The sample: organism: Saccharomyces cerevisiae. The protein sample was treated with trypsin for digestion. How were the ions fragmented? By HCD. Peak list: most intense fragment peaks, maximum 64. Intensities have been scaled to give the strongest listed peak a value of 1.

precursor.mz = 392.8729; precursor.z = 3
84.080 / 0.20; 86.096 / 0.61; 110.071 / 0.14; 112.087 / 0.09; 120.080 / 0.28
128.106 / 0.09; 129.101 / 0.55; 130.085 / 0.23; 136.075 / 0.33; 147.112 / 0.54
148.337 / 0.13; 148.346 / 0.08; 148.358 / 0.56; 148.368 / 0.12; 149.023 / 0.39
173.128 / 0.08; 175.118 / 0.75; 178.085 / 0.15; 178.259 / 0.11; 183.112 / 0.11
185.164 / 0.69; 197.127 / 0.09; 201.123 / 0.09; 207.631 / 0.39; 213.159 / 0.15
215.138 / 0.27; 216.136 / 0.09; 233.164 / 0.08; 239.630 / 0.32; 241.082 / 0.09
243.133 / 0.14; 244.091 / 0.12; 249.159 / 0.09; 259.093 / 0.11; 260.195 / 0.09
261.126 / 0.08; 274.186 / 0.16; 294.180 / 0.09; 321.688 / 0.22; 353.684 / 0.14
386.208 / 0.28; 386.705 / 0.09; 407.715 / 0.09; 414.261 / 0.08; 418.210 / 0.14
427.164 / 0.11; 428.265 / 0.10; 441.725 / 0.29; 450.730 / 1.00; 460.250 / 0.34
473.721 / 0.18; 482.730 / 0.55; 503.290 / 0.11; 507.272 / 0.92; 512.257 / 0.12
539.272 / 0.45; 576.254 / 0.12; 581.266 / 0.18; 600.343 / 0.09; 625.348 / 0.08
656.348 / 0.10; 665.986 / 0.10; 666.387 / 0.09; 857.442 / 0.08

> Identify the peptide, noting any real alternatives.
- VLEELDM[+15.9949]RR	99%

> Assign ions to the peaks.
Imm-L/I: 86.096
Imm-R-NH3: 112.087
y1: 175.118
a2: 185.164
y3-CH4SO^2: 207.631
b2: 213.159
y3^2: 239.630
y5-CH4SO^2: 321.688
y5^2: 353.684
y6-CH4SO^2: 386.208
y6^2: 418.210
y7-CH4SO^2: 450.730
y7-H2O^2: 473.721
y7^2: 482.730
y8-CH4SO^2: 507.272
y8^2: 539.272
y4-NH3: 576.254